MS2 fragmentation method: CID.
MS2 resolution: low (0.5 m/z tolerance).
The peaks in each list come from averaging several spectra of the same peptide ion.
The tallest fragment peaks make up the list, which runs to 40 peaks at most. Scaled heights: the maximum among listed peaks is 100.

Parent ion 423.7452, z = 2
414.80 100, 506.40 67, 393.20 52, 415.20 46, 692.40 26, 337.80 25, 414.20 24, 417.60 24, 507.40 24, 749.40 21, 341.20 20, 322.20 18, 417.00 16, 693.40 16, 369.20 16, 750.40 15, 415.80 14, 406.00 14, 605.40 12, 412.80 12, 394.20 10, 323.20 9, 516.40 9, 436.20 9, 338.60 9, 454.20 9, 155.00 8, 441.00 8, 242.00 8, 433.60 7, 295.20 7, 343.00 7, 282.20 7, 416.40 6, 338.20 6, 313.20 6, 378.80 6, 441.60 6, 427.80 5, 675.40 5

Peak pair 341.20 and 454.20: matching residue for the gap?
They sit 113.00 apart, and that matches leucine or isoleucine (L/I) (residue mass 113.08).

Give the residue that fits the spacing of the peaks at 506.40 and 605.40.
Gap 99.00: valine (V), residue mass 99.07.

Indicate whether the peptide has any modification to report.
The answer is no.

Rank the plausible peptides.
PGSVIAFR
Estimated probability: 0.99

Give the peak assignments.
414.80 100 precursor-18^2, 506.40 67 y4, 393.20 52 y3, 415.20 46 n/a, 692.40 26 y6, 337.80 25 n/a, 414.20 24 n/a, 417.60 24 n/a, 507.40 24 y4+i, 749.40 21 y7, 341.20 20 b4, 322.20 18 y2, 417.00 16 n/a, 693.40 16 n/a, 369.20 16 n/a, 750.40 15 n/a, 415.80 14 n/a, 406.00 14 n/a, 605.40 12 y5, 412.80 12 n/a, 394.20 10 y3+i, 323.20 9 n/a, 516.40 9 n/a, 436.20 9 b5-18, 338.60 9 n/a, 454.20 9 b5, 155.00 8 b2, 441.00 8 n/a, 242.00 8 b3, 433.60 7 n/a, 295.20 7 n/a, 343.00 7 n/a, 282.20 7 n/a, 416.40 6 n/a, 338.20 6 n/a, 313.20 6 a4, 378.80 6 n/a, 441.60 6 n/a, 427.80 5 n/a, 675.40 5 y6-17

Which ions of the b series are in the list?
b2, b3, b4 and b5.